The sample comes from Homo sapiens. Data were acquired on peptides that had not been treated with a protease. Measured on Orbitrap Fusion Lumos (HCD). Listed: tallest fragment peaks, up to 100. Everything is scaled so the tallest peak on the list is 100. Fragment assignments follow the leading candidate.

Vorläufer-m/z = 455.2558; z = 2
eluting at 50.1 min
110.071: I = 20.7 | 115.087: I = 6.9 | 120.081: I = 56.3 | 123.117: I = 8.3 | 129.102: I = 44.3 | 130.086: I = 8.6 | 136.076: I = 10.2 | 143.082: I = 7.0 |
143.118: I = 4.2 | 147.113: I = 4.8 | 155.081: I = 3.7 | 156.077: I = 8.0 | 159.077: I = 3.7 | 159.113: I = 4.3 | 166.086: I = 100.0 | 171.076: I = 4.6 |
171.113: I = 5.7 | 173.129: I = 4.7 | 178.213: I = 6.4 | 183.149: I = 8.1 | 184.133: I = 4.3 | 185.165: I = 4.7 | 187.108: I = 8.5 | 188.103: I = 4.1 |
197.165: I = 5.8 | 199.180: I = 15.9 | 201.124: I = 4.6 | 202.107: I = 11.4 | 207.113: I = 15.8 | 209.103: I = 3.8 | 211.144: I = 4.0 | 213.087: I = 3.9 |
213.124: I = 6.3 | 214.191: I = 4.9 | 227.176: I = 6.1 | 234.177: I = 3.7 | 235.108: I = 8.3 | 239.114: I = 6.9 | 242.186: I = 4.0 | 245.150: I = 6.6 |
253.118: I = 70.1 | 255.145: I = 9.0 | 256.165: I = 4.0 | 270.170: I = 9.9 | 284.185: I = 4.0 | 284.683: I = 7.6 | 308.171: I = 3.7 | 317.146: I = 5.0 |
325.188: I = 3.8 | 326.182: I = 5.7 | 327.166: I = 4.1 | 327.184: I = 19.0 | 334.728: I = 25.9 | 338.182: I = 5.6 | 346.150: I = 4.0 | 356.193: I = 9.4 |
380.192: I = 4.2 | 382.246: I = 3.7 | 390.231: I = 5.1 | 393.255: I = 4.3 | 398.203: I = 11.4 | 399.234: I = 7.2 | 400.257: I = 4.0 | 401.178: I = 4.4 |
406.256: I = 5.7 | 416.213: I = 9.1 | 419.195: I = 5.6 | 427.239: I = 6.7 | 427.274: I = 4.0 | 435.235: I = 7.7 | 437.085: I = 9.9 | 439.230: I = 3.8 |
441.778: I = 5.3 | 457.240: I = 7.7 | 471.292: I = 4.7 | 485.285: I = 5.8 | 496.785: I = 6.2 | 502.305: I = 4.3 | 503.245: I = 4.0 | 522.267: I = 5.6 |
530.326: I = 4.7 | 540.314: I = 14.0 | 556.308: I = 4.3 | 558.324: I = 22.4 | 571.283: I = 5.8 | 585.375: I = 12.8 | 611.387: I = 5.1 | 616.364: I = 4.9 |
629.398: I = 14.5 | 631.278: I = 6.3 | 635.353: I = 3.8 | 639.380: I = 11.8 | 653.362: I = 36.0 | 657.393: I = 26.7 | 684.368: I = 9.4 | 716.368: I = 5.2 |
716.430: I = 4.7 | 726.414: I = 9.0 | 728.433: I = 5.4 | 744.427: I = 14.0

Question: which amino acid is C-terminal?
That is phenylalanine (F).

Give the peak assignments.
166.086 = y1 +F; 253.118 = y2 +S; 242.186 = b2 +KI; 400.257 = b4 +AS; 471.292 = b5 +A; 558.324 = b6 +S; 657.393 = b7 +V; 744.427 = b8 +S; 235.108 = y2-H2O; 382.246 = b4-H2O; 540.314 = b6-H2O; 639.380 = b7-H2O; 726.414 = b8-H2O; 214.191 = a2; 530.326 = a6; 629.398 = a7; 716.430 = a8; 317.146 = internal ASAS; 120.081 = imm F

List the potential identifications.
KIASASVSF (99%)

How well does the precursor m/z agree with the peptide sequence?
Referenced to the computed m/z of 455.2556, the error is +0.3 ppm.

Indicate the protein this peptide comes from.
Type-1 angiotensin II receptor (AGTR1, P30556), residues 102 to 110.

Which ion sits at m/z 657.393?
The peak at m/z 657.393 is the ion b7, which here means the first 7 residues (KIASASV), charge 1+.